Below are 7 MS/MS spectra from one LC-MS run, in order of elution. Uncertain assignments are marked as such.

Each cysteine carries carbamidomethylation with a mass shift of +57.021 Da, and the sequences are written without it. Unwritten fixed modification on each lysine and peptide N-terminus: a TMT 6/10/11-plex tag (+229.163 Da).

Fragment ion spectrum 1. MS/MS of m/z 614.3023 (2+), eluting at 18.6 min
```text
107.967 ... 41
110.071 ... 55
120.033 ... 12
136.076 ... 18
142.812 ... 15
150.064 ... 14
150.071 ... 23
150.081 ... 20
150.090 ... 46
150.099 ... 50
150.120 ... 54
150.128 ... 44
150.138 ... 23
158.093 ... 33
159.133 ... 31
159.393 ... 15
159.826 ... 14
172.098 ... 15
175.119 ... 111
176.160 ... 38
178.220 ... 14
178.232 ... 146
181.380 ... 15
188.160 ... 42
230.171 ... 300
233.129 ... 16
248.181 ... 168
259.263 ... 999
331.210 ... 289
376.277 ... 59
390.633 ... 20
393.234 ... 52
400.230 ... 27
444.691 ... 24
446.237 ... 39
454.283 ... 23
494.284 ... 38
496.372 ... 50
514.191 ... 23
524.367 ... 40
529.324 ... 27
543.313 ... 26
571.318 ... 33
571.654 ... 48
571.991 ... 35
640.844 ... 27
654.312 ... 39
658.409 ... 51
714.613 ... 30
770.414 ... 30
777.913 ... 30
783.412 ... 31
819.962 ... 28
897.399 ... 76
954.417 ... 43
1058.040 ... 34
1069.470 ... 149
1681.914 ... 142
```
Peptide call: YTCQN(deam)GVR, probability 99%
Peak labels:
```text
107.967 ... 41 = ?
110.071 ... 55 = ?
120.033 ... 12 = ?
136.076 ... 18 = imm(Y)
142.812 ... 15 = ?
150.064 ... 14 = ?
150.071 ... 23 = ?
150.081 ... 20 = ?
150.090 ... 46 = ?
150.099 ... 50 = ?
150.120 ... 54 = ?
150.128 ... 44 = ?
150.138 ... 23 = ?
158.093 ... 33 = y1-NH3
159.133 ... 31 = ?
159.393 ... 15 = ?
159.826 ... 14 = ?
172.098 ... 15 = ?
175.119 ... 111 = y1
176.160 ... 38 = ?
178.220 ... 14 = ?
178.232 ... 146 = ?
181.380 ... 15 = ?
188.160 ... 42 = ?
230.171 ... 300 = cleaved tag
233.129 ... 16 = ?
248.181 ... 168 = ?
259.263 ... 999 = ?
331.210 ... 289 = y3
376.277 ... 59 = ?
390.633 ... 20 = ?
393.234 ... 52 = b1
400.230 ... 27 = ?
444.691 ... 24 = ?
446.237 ... 39 = y4
454.283 ... 23 = ?
494.284 ... 38 = b2
496.372 ... 50 = ?
514.191 ... 23 = ?
524.367 ... 40 = ?
529.324 ... 27 = ?
543.313 ... 26 = ?
571.318 ... 33 = ?
571.654 ... 48 = ?
571.991 ... 35 = ?
640.844 ... 27 = ?
654.312 ... 39 = b3
658.409 ... 51 = ?
714.613 ... 30 = ?
770.414 ... 30 = ?
777.913 ... 30 = ?
783.412 ... 31 = ?
819.962 ... 28 = ?
897.399 ... 76 = b5
954.417 ... 43 = b6
1058.040 ... 34 = ?
1069.470 ... 149 = ?
1681.914 ... 142 = ?
```

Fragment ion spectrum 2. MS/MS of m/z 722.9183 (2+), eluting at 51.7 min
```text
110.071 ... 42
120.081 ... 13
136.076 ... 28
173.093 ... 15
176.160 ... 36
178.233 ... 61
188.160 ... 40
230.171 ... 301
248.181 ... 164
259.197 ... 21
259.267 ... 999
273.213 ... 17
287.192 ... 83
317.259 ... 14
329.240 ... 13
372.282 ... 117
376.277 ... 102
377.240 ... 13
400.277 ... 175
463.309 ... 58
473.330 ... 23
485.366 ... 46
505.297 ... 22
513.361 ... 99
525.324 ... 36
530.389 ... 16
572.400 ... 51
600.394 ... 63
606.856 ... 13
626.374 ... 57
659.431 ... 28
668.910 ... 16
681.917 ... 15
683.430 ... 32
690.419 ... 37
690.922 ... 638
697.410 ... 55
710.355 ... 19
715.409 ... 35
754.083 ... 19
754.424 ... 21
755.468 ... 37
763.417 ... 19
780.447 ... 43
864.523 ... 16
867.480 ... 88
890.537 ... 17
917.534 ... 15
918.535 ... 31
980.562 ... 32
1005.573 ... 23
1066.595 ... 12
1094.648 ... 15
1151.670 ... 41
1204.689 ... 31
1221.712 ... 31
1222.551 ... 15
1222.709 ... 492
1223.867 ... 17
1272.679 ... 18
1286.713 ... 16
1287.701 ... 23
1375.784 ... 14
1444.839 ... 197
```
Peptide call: GLISM(ox)AYSK picked at isotope +1, probability 99%
Peak labels:
```text
110.071 ... 42 = ?
120.081 ... 13 = ?
136.076 ... 28 = imm(Y)
173.093 ... 15 = ?
176.160 ... 36 = ?
178.233 ... 61 = ?
188.160 ... 40 = ?
230.171 ... 301 = cleaved tag
248.181 ... 164 = ?
259.197 ... 21 = a1
259.267 ... 999 = ?
273.213 ... 17 = ?
287.192 ... 83 = b1
317.259 ... 14 = ?
329.240 ... 13 = ?
372.282 ... 117 = a2
376.277 ... 102 = y1
377.240 ... 13 = ?
400.277 ... 175 = b2
463.309 ... 58 = y2
473.330 ... 23 = ?
485.366 ... 46 = a3
505.297 ... 22 = ?
513.361 ... 99 = b3
525.324 ... 36 = ?
530.389 ... 16 = ?
572.400 ... 51 = a4
600.394 ... 63 = b4
606.856 ... 13 = ?
626.374 ... 57 = y3
659.431 ... 28 = ?
668.910 ... 16 = ?
681.917 ... 15 = ?
683.430 ... 32 = b5-CH4SO
690.419 ... 37 = parent-CH4SO^2+
690.922 ... 638 = parent-CH4SO^2+ iso1
697.410 ... 55 = y4
710.355 ... 19 = ?
715.409 ... 35 = ?
754.083 ... 19 = ?
754.424 ... 21 = ?
755.468 ... 37 = ?
763.417 ... 19 = ?
780.447 ... 43 = y5-CH4SO
864.523 ... 16 = ?
867.480 ... 88 = y6-CH4SO
890.537 ... 17 = ?
917.534 ... 15 = b7-CH4SO
918.535 ... 31 = b7-CH4SO iso1
980.562 ... 32 = y7-CH4SO
1005.573 ... 23 = ?
1066.595 ... 12 = ?
1094.648 ... 15 = ?
1151.670 ... 41 = ?
1204.689 ... 31 = ?
1221.712 ... 31 = ?
1222.551 ... 15 = ?
1222.709 ... 492 = ?
1223.867 ... 17 = ?
1272.679 ... 18 = ?
1286.713 ... 16 = ?
1287.701 ... 23 = ?
1375.784 ... 14 = ?
1444.839 ... 197 = ?
```

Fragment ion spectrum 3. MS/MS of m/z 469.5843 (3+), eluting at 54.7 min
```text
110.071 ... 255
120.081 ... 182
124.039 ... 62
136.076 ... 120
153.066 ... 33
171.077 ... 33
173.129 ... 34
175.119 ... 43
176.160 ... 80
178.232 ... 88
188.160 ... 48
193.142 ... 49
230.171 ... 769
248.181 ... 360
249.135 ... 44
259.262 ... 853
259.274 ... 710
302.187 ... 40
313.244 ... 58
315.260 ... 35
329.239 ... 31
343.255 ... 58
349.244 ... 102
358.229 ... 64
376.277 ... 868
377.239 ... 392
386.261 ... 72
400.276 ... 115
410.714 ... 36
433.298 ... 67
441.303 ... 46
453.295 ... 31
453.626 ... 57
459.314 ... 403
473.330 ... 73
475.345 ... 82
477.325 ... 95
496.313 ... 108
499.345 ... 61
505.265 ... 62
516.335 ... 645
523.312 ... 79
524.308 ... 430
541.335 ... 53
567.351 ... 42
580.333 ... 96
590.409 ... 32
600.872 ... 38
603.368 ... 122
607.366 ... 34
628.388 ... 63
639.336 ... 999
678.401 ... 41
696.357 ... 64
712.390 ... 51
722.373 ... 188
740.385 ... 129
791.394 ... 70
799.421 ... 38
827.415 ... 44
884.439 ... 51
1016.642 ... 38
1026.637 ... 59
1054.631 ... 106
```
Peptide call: FFN(deam)TSGM(ox)K, probability 99%
Peak labels:
```text
110.071 ... 255 = ?
120.081 ... 182 = imm(F)
124.039 ... 62 = ?
136.076 ... 120 = ?
153.066 ... 33 = ?
171.077 ... 33 = ?
173.129 ... 34 = ?
175.119 ... 43 = ?
176.160 ... 80 = ?
178.232 ... 88 = ?
188.160 ... 48 = ?
193.142 ... 49 = ?
230.171 ... 769 = cleaved tag
248.181 ... 360 = ?
249.135 ... 44 = ?
259.262 ... 853 = ?
259.274 ... 710 = ?
302.187 ... 40 = ?
313.244 ... 58 = ?
315.260 ... 35 = ?
329.239 ... 31 = ?
343.255 ... 58 = ?
349.244 ... 102 = a1
358.229 ... 64 = ?
376.277 ... 868 = y1
377.239 ... 392 = b1
386.261 ... 72 = ?
400.276 ... 115 = ?
410.714 ... 36 = ?
433.298 ... 67 = ?
441.303 ... 46 = ?
453.295 ... 31 = ?
453.626 ... 57 = ?
459.314 ... 403 = y2-CH4SO
473.330 ... 73 = ?
475.345 ... 82 = ?
477.325 ... 95 = ?
496.313 ... 108 = a2
499.345 ... 61 = ?
505.265 ... 62 = ?
516.335 ... 645 = y3-CH4SO
523.312 ... 79 = y2
524.308 ... 430 = b2
541.335 ... 53 = ?
567.351 ... 42 = ?
580.333 ... 96 = y3
590.409 ... 32 = ?
600.872 ... 38 = ?
603.368 ... 122 = y4-CH4SO
607.366 ... 34 = ?
628.388 ... 63 = ?
639.336 ... 999 = b3
678.401 ... 41 = ?
696.357 ... 64 = ?
712.390 ... 51 = a4
722.373 ... 188 = b4-H2O
740.385 ... 129 = b4
791.394 ... 70 = ?
799.421 ... 38 = a5
827.415 ... 44 = b5
884.439 ... 51 = b6
1016.642 ... 38 = ?
1026.637 ... 59 = ?
1054.631 ... 106 = ?
```

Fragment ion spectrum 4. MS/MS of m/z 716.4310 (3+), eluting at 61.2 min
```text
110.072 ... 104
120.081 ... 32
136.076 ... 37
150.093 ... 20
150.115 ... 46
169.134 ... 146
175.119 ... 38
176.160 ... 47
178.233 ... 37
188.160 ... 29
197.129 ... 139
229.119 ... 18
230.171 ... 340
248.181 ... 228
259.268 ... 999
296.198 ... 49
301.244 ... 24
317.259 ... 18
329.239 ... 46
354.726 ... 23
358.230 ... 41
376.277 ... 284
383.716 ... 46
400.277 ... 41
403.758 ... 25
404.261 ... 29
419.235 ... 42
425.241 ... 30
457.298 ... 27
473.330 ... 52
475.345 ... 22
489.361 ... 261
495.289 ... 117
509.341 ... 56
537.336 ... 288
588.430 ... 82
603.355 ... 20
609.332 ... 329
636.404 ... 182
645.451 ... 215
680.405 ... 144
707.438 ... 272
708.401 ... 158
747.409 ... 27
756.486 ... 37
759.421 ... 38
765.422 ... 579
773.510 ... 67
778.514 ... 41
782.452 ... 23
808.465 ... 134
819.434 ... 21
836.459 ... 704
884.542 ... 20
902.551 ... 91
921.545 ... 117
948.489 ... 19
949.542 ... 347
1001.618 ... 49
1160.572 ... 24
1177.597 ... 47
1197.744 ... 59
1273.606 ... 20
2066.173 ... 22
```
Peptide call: QHNVGAIPVVEQGVLK picked at isotope +1, probability 99%
Peak labels:
```text
110.072 ... 104 = imm(H)
120.081 ... 32 = ?
136.076 ... 37 = ?
150.093 ... 20 = ?
150.115 ... 46 = ?
169.134 ... 146 = int(PV-CO)
175.119 ... 38 = ?
176.160 ... 47 = ?
178.233 ... 37 = ?
188.160 ... 29 = ?
197.129 ... 139 = int(PV)
229.119 ... 18 = int(VE)
230.171 ... 340 = cleaved tag
248.181 ... 228 = ?
259.268 ... 999 = ?
296.198 ... 49 = int(PVV)
301.244 ... 24 = ?
317.259 ... 18 = ?
329.239 ... 46 = ?
354.726 ... 23 = ?
358.230 ... 41 = b1
376.277 ... 284 = y1
383.716 ... 46 = ?
400.277 ... 41 = ?
403.758 ... 25 = ?
404.261 ... 29 = ?
419.235 ... 42 = ?
425.241 ... 30 = int(PVVE)
457.298 ... 27 = ?
473.330 ... 52 = ?
475.345 ... 22 = ?
489.361 ... 261 = y2
495.289 ... 117 = b2
509.341 ... 56 = ?
537.336 ... 288 = ?
588.430 ... 82 = y3
603.355 ... 20 = ?
609.332 ... 329 = b3
636.404 ... 182 = ?
645.451 ... 215 = y4
680.405 ... 144 = a4
707.438 ... 272 = ?
708.401 ... 158 = b4
747.409 ... 27 = b5-H2O
756.486 ... 37 = y5-NH3
759.421 ... 38 = ?
765.422 ... 579 = b5
773.510 ... 67 = y5
778.514 ... 41 = ?
782.452 ... 23 = ?
808.465 ... 134 = a6
819.434 ... 21 = b6-NH3
836.459 ... 704 = b6
884.542 ... 20 = y6-H2O
902.551 ... 91 = y6
921.545 ... 117 = a7
948.489 ... 19 = ?
949.542 ... 347 = b7
1001.618 ... 49 = y7
1160.572 ... 24 = ?
1177.597 ... 47 = ?
1197.744 ... 59 = y9
1273.606 ... 20 = ?
2066.173 ... 22 = ?
```

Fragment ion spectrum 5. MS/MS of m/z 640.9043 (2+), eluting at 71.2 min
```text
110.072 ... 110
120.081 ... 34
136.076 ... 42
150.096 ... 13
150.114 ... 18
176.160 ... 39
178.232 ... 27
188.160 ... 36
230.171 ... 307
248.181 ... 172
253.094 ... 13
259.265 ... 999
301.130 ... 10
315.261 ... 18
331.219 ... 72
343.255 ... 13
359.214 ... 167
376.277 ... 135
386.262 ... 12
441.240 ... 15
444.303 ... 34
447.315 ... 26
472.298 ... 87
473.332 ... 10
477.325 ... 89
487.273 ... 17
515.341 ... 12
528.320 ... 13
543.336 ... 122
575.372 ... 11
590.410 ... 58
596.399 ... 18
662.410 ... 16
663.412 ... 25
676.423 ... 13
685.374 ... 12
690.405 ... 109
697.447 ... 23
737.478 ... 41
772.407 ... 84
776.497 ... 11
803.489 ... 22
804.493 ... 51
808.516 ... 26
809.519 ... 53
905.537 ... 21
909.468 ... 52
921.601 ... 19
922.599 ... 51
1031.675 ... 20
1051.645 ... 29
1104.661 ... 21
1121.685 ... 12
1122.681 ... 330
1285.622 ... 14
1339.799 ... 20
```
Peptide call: ELAFLTK picked at isotope +1, probability 99%
Peak labels:
```text
110.072 ... 110 = ?
120.081 ... 34 = imm(F)
136.076 ... 42 = ?
150.096 ... 13 = ?
150.114 ... 18 = ?
176.160 ... 39 = ?
178.232 ... 27 = ?
188.160 ... 36 = ?
230.171 ... 307 = cleaved tag
248.181 ... 172 = ?
253.094 ... 13 = ?
259.265 ... 999 = ?
301.130 ... 10 = ?
315.261 ... 18 = ?
331.219 ... 72 = a1
343.255 ... 13 = ?
359.214 ... 167 = b1
376.277 ... 135 = y1
386.262 ... 12 = ?
441.240 ... 15 = ?
444.303 ... 34 = a2
447.315 ... 26 = ?
472.298 ... 87 = b2
473.332 ... 10 = ?
477.325 ... 89 = y2
487.273 ... 17 = ?
515.341 ... 12 = a3
528.320 ... 13 = ?
543.336 ... 122 = b3
575.372 ... 11 = ?
590.410 ... 58 = y3
596.399 ... 18 = ?
662.410 ... 16 = a4
663.412 ... 25 = a4 iso1
676.423 ... 13 = ?
685.374 ... 12 = ?
690.405 ... 109 = b4
697.447 ... 23 = ?
737.478 ... 41 = y4
772.407 ... 84 = ?
776.497 ... 11 = ?
803.489 ... 22 = b5
804.493 ... 51 = b5 iso1
808.516 ... 26 = y5
809.519 ... 53 = y5 iso1
905.537 ... 21 = ?
909.468 ... 52 = ?
921.601 ... 19 = y6
922.599 ... 51 = y6 iso1
1031.675 ... 20 = ?
1051.645 ... 29 = ?
1104.661 ... 21 = ?
1121.685 ... 12 = ?
1122.681 ... 330 = ?
1285.622 ... 14 = ?
1339.799 ... 20 = ?
```

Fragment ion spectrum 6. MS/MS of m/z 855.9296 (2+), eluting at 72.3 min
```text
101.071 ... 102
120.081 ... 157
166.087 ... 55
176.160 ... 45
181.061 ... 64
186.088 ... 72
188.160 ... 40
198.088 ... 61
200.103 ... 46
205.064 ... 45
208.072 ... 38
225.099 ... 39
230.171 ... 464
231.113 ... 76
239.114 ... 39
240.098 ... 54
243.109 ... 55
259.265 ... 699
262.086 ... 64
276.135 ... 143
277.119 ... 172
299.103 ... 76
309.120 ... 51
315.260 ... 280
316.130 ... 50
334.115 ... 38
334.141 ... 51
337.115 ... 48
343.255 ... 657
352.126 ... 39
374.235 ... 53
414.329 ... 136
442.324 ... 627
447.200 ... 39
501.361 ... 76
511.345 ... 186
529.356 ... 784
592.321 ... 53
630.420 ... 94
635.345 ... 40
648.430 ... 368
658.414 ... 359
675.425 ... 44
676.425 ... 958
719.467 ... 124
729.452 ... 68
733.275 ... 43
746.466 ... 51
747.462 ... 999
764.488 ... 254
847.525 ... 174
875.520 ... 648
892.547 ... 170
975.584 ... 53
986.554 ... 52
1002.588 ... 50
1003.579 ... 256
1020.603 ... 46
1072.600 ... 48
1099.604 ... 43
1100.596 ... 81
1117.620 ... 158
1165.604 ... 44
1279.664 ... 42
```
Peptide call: not identified

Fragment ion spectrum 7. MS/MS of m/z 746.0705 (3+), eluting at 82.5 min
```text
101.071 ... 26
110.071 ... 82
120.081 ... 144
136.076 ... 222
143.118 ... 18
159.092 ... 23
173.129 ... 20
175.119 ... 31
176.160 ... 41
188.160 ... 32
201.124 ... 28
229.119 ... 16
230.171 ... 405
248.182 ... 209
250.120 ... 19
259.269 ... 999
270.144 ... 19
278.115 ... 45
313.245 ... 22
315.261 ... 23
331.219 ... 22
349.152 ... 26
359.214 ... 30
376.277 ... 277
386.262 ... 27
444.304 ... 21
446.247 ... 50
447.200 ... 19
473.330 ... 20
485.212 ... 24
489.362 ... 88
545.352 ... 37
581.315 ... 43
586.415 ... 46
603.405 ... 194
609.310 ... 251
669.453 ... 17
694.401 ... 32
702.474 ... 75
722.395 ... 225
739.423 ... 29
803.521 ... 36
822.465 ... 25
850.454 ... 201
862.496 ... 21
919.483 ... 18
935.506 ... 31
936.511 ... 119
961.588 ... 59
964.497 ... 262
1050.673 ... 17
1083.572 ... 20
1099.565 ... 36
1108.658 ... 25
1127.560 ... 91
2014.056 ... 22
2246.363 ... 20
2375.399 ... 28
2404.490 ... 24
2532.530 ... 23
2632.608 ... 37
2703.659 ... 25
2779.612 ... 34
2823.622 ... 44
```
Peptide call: ESYLQNYFGTTVNIK picked at isotope +1, probability 99%
Peak labels:
```text
101.071 ... 26 = imm(Q)
110.071 ... 82 = ?
120.081 ... 144 = imm(F)
136.076 ... 222 = imm(Y)
143.118 ... 18 = ?
159.092 ... 23 = ?
173.129 ... 20 = int(TV-CO)
175.119 ... 31 = ?
176.160 ... 41 = ?
188.160 ... 32 = ?
201.124 ... 28 = int(TV)
229.119 ... 16 = ?
230.171 ... 405 = cleaved tag
248.182 ... 209 = ?
250.120 ... 19 = int(NY-CO)
259.269 ... 999 = ?
270.144 ... 19 = ?
278.115 ... 45 = int(NY)
313.245 ... 22 = ?
315.261 ... 23 = ?
331.219 ... 22 = a1
349.152 ... 26 = ?
359.214 ... 30 = b1
376.277 ... 277 = y1
386.262 ... 27 = ?
444.304 ... 21 = ?
446.247 ... 50 = b2
447.200 ... 19 = ?
473.330 ... 20 = ?
485.212 ... 24 = ?
489.362 ... 88 = y2
545.352 ... 37 = ?
581.315 ... 43 = a3
586.415 ... 46 = ?
603.405 ... 194 = y3
609.310 ... 251 = b3
669.453 ... 17 = ?
694.401 ... 32 = a4
702.474 ... 75 = y4
722.395 ... 225 = b4
739.423 ... 29 = ?
803.521 ... 36 = y5
822.465 ... 25 = ?
850.454 ... 201 = b5
862.496 ... 21 = ?
919.483 ... 18 = ?
935.506 ... 31 = ?
936.511 ... 119 = ?
961.588 ... 59 = y7
964.497 ... 262 = b6
1050.673 ... 17 = ?
1083.572 ... 20 = ?
1099.565 ... 36 = a7
1108.658 ... 25 = y8
1127.560 ... 91 = b7
2014.056 ... 22 = ?
2246.363 ... 20 = ?
2375.399 ... 28 = ?
2404.490 ... 24 = ?
2532.530 ... 23 = ?
2632.608 ... 37 = ?
2703.659 ... 25 = ?
2779.612 ... 34 = ?
2823.622 ... 44 = ?
```

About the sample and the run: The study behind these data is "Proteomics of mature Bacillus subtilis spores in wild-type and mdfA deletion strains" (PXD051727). Taxonomy: Bacillus subtilis PY79. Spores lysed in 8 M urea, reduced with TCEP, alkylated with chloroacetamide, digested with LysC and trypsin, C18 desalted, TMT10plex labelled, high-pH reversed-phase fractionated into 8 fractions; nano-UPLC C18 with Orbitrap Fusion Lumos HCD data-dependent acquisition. Digestion was done with trypsin.